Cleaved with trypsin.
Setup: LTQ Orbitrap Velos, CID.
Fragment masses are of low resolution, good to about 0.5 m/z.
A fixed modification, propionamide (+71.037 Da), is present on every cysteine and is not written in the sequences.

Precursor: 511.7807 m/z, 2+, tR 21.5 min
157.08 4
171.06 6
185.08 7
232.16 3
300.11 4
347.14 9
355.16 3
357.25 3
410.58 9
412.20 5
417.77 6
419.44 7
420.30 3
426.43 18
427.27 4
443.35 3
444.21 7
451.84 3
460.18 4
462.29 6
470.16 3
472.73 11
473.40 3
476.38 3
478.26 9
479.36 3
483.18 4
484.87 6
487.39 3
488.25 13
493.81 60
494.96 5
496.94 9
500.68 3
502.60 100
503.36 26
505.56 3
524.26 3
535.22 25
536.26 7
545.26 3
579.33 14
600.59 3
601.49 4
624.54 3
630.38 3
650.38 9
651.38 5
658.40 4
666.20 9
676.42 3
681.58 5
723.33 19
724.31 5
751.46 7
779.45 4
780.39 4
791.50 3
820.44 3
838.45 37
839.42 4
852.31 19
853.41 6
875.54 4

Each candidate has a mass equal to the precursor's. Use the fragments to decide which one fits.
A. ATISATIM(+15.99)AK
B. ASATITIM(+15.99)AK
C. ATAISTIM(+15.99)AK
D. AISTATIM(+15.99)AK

D, which is AISTATIM(+15.99)AK. Counting the matched b and y ions gives 7 for A, 7 for B, 9 for C and 11 for D.

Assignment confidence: 99%
Peak annotations: 157.08 [a2]; 185.08 [b2]; 347.14 [y3-H2O]; 355.16 [b4-H2O]; 444.21 [b5]; 478.26 [y4]; 479.36 [y4 13C]; 502.60 [precursor-H2O++]; 545.26 [b6]; 579.33 [y5]; 630.38 [a7]; 650.38 [y6]; 651.38 [y6 13C]; 658.40 [b7]; 751.46 [y7]; 820.44 [y8-H2O]; 838.45 [y8]; 839.42 [y8 13C]